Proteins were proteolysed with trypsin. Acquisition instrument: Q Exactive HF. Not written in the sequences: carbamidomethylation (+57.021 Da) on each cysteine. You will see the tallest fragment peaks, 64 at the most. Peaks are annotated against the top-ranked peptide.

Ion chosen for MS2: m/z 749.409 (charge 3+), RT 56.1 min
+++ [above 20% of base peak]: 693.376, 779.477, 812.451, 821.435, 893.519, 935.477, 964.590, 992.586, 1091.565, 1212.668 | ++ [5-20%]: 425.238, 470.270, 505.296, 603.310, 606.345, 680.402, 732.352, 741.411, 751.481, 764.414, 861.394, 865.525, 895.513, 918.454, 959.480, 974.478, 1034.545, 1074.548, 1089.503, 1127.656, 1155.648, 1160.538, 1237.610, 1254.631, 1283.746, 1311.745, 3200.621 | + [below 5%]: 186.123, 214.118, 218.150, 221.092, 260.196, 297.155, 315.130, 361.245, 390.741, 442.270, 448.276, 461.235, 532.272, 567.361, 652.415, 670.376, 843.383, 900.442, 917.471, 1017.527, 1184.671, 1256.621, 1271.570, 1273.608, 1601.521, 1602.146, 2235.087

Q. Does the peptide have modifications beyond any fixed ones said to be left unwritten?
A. Yes, list acetylation on the N-terminus.

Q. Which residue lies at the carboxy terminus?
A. K = lysine.

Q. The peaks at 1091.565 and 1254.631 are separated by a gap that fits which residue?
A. The difference is 163.066, which corresponds to tyrosine (Y), residue mass 163.063.

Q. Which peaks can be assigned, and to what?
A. 260.196 is y2, 361.245 is y3, 448.276 is y4, 505.296 is y5, 606.345 is y6, 693.376 is y7, 764.414 is y8, 821.435 is y9, 935.477 is y10, 1034.545 is y11, 1091.565 is y12, 1254.631 is y13, 470.270 is b4, 680.402 is b6, 779.477 is b7, 893.519 is b8, 992.586 is b9, 1155.648 is b10, 1212.668 is b11, 1311.745 is b12, 917.471 is y10-H2O, 918.454 is y10-NH3, 1017.527 is y11-NH3, 1074.548 is y12-NH3, 1237.610 is y13-NH3, 652.415 is a6, 751.481 is a7, 865.525 is a8, 964.590 is a9, 1127.656 is a10, 1184.671 is a11, 1283.746 is a12, 186.123 is int VN-CO, 214.118 is int VN, 221.092 is int YG

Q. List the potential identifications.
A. [Acetyl]-AVTRPIVNVYGVNGASTGSTIK
Est. probability: 0.99
Another precursor seems to contribute: KLEADLAAM[Oxidation]QADLEEAANEAK, 3+, precursor 749.70. Ions: 218.150 is y2, 461.235 is y4, 532.272 is y5, 603.310 is y6, 670.376 is b6, 732.352 is y7, 741.411 is b7, 812.451 is b8, 861.394 is y8, 959.480 is b9, 974.478 is y9, 1089.503 is y10, 1160.538 is y11, 1273.608 is b12